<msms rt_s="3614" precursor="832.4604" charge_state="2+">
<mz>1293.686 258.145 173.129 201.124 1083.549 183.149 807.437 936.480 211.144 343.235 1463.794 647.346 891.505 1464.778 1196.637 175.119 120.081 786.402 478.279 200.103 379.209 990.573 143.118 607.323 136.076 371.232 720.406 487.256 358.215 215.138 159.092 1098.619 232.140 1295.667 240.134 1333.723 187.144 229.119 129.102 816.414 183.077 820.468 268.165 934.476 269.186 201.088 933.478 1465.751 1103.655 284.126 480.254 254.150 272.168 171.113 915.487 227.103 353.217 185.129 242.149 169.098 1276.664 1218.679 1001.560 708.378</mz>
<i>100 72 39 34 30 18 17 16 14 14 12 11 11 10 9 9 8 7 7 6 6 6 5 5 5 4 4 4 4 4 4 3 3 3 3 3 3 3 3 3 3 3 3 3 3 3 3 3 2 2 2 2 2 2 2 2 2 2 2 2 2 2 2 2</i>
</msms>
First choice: TVGLPLFESLEVFGR - 0.99
Error: +4.9 ppm
Matched intensity: 79%
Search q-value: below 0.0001
Source protein: Glutamate--tRNA ligase (gltX, Q0RF57)
Location: 439-453
Neutral mass: 1662.906 Da
Residues whose order the peaks leave open: T1-V2
Fragment annotation: {"y1": 175.119, "y2": 232.140, "y3": 379.209, "y4": 478.279, "y5": 607.323, "y6": 720.406, "y7": 807.437, "y8": 936.480, "y9": 1083.549, "y10": 1196.637, "y11": 1293.686, "y11(2+)": 647.346, "y13": 1463.794, "b2": 201.124, "b3": 258.145, "b4": 371.232, "y11-NH3": 1276.664, "b3-H2O": 240.134, "b4-H2O": 353.217, "a2": 173.129, "a4": 343.235, "internal GL-CO": 143.118, "internal GL": 171.113, "internal LP-CO": 183.149, "internal LP": 211.144, "internal EV": 229.119, "internal GLP": 268.165, "internal PLF": 358.215, "internal PLFE": 487.256, "imm F": 120.081}

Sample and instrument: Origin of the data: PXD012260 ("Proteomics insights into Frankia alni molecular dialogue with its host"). The biological source of the sample is Frankia alni ACN14a. Proteomic profiling of the nitrogen-fixing actinobacterium Frankia alni ACN14a to define proteins involved in its molecular dialogue with its actinorhizal plant host. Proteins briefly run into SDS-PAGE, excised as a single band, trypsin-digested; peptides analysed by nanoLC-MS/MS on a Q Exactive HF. The peptides result from digestion with trypsin.